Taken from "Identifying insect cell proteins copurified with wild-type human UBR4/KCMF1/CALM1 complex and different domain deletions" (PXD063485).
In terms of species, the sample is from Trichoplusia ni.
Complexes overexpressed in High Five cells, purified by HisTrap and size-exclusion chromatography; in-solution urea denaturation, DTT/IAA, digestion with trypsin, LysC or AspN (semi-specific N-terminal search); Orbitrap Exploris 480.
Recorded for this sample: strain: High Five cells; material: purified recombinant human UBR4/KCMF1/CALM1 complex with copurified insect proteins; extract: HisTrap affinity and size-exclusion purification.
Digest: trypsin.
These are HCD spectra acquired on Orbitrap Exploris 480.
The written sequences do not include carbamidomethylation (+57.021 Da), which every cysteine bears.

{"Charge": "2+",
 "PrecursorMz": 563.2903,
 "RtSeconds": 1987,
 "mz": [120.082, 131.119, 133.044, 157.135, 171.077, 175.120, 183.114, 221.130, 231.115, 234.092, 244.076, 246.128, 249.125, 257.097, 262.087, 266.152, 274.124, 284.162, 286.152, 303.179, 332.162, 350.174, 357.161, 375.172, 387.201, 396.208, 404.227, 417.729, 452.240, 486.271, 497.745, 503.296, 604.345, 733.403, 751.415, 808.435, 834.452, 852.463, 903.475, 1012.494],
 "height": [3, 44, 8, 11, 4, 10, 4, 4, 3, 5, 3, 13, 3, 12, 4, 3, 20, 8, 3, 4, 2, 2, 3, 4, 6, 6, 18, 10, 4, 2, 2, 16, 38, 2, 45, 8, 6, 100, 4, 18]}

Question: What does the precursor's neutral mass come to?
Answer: From (m/z − 1.00728) × 2 we get 1124.566 Da.

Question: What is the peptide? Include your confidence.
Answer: LCTFTVTQR
Chance of being right: 0.99

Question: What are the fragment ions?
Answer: {"imm F": 120.082, "imm C(cam)": 133.044, "y1": 175.120, "int. TF-CO": 221.130, "int. TF-H2O": 231.115, "int. CT-CO": 234.092, "int. CT-H2O": 244.076, "a2": 246.128, "int. TF": 249.125, "int. CT": 262.087, "b2": 274.124, "y2-NH3": 286.152, "y2": 303.179, "int. TFT-H2O": 332.162, "int. TFT": 350.174, "b3-H2O": 357.161, "b3": 375.172, "y3-NH3": 387.201, "y3": 404.227, "y7-H2O²⁺": 417.729, "y4-NH3": 486.271, "y8-H2O²⁺": 497.745, "y4": 503.296, "y5": 604.345, "y6-H2O": 733.403, "y6": 751.415, "y7-H2O": 834.452, "y7": 852.463, "y8": 1012.494}

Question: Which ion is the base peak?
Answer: The ion y7 gives the peak at m/z 852.463; it corresponds to the last 7 residues (TFTVTQR), charge 1+.

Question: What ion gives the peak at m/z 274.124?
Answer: What appears at m/z 274.124 is b2, namely the first 2 residues (LC), charge 1+.